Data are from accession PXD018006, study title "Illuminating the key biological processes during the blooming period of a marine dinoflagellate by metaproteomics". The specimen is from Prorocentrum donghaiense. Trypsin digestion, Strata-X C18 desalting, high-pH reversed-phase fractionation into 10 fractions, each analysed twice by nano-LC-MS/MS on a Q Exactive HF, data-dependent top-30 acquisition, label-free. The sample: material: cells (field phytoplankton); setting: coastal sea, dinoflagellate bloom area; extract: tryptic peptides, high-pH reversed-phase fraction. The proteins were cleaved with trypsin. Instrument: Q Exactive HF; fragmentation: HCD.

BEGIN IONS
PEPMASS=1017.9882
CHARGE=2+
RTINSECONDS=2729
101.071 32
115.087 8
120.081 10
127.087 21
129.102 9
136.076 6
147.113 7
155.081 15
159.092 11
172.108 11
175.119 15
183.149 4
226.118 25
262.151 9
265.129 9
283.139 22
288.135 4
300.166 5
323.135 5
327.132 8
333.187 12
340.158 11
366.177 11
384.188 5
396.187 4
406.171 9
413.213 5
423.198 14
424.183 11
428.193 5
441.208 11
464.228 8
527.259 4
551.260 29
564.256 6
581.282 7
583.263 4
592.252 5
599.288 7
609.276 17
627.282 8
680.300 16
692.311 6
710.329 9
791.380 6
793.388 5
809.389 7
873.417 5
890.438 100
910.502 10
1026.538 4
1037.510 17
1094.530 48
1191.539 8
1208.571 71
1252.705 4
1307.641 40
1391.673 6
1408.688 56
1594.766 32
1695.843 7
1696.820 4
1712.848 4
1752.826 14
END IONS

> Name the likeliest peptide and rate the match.
GPQGTWTVNGFPIESMASR - confident

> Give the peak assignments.
y1 (175.119) | y2 (262.151) | y3 (333.187) | y4 (464.228) | y5 (551.260) | y6 (680.300) | y7 (793.388) | y8 (890.438) | y9 (1037.510) | y10 (1094.530) | y11 (1208.571) | y12 (1307.641) | y13 (1408.688) | y14 (1594.766) | y16 (1752.826) | b2 (155.081) | b3 (283.139) | b4 (340.158) | b5 (441.208) | b6 (627.282) | y8-NH3 (873.417) | y11-NH3 (1191.539) | b3-H2O (265.129) | b4-NH3 (323.135) | b5-H2O (423.198) | b5-NH3 (424.183) | b6-H2O (609.276) | b7-H2O (710.329) | b8-H2O (809.389) | a2 (127.087) | a5 (413.213) | a6 (599.288) | internal-PQ (226.118) | internal-TW (288.135) | internal-PQGT (384.188) | immonium Q (101.071) | immonium F (120.081) | immonium W (159.092)